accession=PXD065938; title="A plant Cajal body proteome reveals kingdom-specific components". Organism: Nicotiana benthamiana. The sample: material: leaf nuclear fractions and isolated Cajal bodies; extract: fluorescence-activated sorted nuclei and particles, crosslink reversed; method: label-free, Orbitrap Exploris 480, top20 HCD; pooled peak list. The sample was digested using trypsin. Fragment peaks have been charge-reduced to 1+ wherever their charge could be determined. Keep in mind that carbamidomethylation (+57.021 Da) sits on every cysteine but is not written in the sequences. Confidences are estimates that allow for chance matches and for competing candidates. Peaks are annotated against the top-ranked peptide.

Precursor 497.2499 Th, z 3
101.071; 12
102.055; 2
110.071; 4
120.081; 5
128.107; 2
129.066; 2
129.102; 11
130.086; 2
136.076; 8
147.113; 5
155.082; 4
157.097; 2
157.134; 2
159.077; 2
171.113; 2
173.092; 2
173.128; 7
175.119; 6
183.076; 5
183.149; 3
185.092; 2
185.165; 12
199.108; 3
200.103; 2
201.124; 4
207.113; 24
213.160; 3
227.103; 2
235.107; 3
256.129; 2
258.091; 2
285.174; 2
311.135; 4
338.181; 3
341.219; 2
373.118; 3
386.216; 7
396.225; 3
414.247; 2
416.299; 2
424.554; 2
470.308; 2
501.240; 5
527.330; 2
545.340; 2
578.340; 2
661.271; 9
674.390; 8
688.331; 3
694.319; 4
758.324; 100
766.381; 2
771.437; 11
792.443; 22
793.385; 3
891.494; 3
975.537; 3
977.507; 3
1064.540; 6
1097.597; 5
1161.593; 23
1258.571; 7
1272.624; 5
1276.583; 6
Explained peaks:
y(1) +K 147.11
y(5) 694.32
y(6) +V 793.39
y(8) +AI 977.51
y(9) +S 1064.54
y(10) +P 1161.59
y(1)-18 129.10
y(1)-17 130.09
y(10)-64 1097.60
y(11)-17 1272.62
b(2)-18 183.08
b(3)-18 311.14
a(1) 102.06
a(2) 173.09
immonium Q 101.07
Shortlist:
1. EAQPSAIVDEM[Oxidation]RK: probable
Molecular formula: C61H104N18O23S | Backbone bonds with an ion: 6 of 12
Probable second peptide in the scan: LVENM[Oxidation]DPEEIRK (3+, m/z 496.92): b(2) 213.16, y(3) 416.30, y(4) 545.34, y(6) 771.44, y(10) 1276.58